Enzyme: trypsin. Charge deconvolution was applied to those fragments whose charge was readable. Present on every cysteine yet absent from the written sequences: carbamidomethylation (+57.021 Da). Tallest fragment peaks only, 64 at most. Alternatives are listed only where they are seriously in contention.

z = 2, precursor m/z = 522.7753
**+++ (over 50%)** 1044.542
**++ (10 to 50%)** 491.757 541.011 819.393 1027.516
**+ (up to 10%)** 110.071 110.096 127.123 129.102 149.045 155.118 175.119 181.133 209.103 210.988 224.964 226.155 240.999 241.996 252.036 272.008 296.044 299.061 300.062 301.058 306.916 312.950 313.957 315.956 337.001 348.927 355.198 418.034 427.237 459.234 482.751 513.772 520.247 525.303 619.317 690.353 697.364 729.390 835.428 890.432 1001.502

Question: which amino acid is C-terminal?
That is arginine (R).

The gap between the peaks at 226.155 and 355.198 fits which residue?
Gap of 129.043 observed, consistent with residue mass 129.043 for glutamate (E).

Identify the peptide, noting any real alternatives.
(+26)-KAEAVGSGSGR (confidence 0.85)

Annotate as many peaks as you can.
a_1 = 127.12 | b_1 = 155.12 | y_1 = 175.12 | b_2 = 226.16 | b_3 = 355.20 | precursor-H2O^2 = 513.77 | y_6 = 520.25 | b_5 = 525.30 | y_7 = 619.32 | y_8 = 690.35 | y_9 = 819.39 | y_10 = 890.43 | precursor = 1044.54

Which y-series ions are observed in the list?
y1, y6, y7, y8, y9 and y10.

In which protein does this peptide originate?
Peptidyl-prolyl cis-trans isomerase (LOC104236415, A0A1U7XG51, Nicotiana sylvestris), residues 148 to 158; the same sequence is also encoded elsewhere (other genes: 1).

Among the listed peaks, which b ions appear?
b1, b2, b3 and b5.

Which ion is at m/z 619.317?
The peak at m/z 619.317 is y_7: the last 7 residues (VGSGSGR), charge 1+.